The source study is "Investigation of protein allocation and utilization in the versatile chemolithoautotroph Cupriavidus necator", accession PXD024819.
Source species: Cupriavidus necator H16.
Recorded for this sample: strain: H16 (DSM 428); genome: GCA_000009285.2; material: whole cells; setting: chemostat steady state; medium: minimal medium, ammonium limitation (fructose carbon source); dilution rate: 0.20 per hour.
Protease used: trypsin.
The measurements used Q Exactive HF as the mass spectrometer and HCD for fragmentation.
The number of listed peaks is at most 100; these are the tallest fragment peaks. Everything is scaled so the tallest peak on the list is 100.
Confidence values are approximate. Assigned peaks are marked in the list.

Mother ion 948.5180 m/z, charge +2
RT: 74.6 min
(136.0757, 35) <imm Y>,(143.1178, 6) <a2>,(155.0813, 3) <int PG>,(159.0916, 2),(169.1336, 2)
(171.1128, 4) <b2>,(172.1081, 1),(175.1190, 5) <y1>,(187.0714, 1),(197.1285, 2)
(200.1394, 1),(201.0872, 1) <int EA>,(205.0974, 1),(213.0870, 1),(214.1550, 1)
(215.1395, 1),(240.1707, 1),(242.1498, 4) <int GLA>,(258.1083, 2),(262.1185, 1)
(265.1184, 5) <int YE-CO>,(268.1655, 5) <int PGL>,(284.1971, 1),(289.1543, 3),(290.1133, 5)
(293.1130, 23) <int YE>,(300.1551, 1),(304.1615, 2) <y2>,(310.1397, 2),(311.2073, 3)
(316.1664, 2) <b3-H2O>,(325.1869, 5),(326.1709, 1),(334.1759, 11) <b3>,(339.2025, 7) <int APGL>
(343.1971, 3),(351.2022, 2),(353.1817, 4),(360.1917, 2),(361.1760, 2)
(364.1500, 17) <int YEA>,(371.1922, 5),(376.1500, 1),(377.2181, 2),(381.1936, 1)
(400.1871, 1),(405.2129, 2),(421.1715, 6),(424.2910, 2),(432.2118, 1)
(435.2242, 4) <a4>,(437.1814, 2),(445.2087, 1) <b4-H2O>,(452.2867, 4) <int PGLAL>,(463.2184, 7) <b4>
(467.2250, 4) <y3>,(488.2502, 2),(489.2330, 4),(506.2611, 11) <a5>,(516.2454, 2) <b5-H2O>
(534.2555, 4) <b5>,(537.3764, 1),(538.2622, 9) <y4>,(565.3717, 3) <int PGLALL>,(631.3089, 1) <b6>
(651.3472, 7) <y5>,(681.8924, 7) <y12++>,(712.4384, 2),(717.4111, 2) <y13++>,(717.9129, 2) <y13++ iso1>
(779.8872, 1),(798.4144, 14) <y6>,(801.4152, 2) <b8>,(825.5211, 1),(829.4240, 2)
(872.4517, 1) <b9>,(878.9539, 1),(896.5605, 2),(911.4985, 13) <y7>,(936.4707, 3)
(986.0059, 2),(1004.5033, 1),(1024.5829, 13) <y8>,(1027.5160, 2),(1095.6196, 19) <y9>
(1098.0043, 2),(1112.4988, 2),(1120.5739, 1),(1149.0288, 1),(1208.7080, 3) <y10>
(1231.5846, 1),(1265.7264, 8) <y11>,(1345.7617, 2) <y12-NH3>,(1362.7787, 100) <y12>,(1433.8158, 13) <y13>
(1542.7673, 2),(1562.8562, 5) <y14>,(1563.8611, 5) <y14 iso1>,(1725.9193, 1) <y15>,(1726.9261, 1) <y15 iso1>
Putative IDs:
* GIYEAPGLALLFIAYER | very strong, 99%
PTMs: none
Precursor error: +1.1 ppm
Explained intensity: 78%
Cleavages seen: 15 of 16
From protein: Argininosuccinate synthase (argG, Q0JY61)
Protein's organism: Cupriavidus necator
Neutral mass: 1895.021 Da
Stretches of unproven order: G1-I2